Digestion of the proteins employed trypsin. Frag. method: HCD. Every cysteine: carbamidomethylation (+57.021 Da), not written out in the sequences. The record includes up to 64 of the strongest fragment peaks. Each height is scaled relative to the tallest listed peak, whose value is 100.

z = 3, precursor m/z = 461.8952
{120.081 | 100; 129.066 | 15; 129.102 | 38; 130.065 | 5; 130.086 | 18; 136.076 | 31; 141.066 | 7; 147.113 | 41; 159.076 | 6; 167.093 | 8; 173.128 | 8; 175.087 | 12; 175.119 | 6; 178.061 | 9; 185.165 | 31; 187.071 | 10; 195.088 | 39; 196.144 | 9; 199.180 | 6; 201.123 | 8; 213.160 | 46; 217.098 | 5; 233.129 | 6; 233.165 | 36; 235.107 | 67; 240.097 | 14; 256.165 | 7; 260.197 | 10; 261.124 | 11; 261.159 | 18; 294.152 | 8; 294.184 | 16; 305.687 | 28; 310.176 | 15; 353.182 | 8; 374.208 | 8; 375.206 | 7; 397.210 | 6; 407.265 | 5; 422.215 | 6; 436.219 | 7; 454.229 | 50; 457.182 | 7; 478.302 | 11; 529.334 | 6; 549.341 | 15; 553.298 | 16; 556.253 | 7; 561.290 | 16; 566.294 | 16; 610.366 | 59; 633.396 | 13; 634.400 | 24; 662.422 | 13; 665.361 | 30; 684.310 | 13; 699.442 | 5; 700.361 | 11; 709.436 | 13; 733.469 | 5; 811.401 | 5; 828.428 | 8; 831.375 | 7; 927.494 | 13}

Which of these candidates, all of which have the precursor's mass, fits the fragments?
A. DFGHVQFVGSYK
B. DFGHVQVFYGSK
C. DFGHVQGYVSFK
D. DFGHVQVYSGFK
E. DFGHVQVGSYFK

It's A: DFGHVQFVGSYK. The counts of b and y ions that match are 13 for A, 9 for B, 9 for C, 9 for D and 9 for E.

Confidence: 99%
Assignments: 120.081 -> imm(F), 129.102 -> y1-18, 130.086 -> y1-17, 136.076 -> imm(Y), 147.113 -> y1, 235.107 -> a2, 310.176 -> y2, 375.206 -> internal-VQF, 397.210 -> y3, 422.215 -> internal-GHVQ, 436.219 -> y4-18, 454.229 -> y4, 457.182 -> b4, 553.298 -> y5, 556.253 -> b5, 561.290 -> y10^2, 684.310 -> b6, 700.361 -> y6, 811.401 -> y7-17, 828.428 -> y7, 831.375 -> b7, 927.494 -> y8